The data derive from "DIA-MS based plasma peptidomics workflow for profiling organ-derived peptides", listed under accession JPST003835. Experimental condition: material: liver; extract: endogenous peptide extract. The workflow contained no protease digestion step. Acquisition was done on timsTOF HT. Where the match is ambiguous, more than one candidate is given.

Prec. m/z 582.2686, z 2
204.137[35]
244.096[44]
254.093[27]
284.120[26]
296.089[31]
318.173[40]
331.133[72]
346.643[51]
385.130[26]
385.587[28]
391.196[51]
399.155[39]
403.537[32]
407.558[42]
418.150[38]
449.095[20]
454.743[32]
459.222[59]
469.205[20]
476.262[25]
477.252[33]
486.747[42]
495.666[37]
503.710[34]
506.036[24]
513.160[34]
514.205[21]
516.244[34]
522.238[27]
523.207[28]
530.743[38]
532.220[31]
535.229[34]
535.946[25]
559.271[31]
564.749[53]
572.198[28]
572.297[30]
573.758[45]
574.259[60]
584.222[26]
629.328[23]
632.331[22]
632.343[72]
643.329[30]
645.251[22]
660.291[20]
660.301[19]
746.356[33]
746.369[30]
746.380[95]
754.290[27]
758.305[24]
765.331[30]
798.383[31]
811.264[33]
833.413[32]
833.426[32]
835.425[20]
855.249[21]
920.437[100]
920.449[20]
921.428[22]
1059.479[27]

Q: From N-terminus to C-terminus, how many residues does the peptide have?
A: The peptide has 12 residues.

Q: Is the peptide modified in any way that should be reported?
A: No reportable modification.

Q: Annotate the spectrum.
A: y2 +GK 204.137; y3 +N 318.173; y7 632.331; y8 +N 746.380; y9 +S 833.413; y10 +S 920.449; b2 +NE 244.096; b4 +SS 418.150; y5-NH3 459.222; y11-H2O 2+ 516.244; b6-NH3 572.198; b8-NH3 758.305; parent-NH3 2+ 573.758; parent-NH3 2+ M+1 574.259

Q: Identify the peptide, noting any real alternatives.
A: NESSNGVSANGK (secure)

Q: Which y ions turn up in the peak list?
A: y2, y3, y7, y8, y9 and y10.

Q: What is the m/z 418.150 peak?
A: m/z 418.150 is labelled b4, which refers to the first 4 residues (NESS), charge 1+.